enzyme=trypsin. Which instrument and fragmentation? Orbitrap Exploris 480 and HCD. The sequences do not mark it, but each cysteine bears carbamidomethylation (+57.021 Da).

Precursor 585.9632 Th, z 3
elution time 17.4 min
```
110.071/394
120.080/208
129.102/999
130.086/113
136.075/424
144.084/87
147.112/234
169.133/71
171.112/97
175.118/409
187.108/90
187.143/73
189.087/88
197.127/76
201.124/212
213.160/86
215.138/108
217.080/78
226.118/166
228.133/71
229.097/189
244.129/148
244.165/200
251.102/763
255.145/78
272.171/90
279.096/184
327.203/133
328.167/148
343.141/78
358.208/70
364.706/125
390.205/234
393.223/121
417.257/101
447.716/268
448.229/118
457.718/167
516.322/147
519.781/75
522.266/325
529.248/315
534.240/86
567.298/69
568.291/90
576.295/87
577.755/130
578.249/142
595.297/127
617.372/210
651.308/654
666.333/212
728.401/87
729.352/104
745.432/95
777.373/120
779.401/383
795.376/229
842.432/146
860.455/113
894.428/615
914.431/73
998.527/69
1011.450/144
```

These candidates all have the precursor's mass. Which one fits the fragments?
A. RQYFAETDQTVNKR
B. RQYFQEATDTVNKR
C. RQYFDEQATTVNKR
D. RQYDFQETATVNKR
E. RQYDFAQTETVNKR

Option A. Counting the matched b and y ions gives 11 for A, 6 for B, 6 for C, 5 for D and 5 for E.

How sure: confident
Fragment assignments: 175.12 (y1); 417.26 (y3); 516.32 (y4); 617.37 (y5); 745.43 (y6); 860.46 (y7); 448.23 (b3); 595.30 (b4); 666.33 (b5); 795.38 (b6); 1011.45 (b8); 728.40 (y6-NH3); 364.71 (y6-NH3++); 777.37 (b6-H2O); 120.08 (Imm-F); 136.08 (Imm-Y)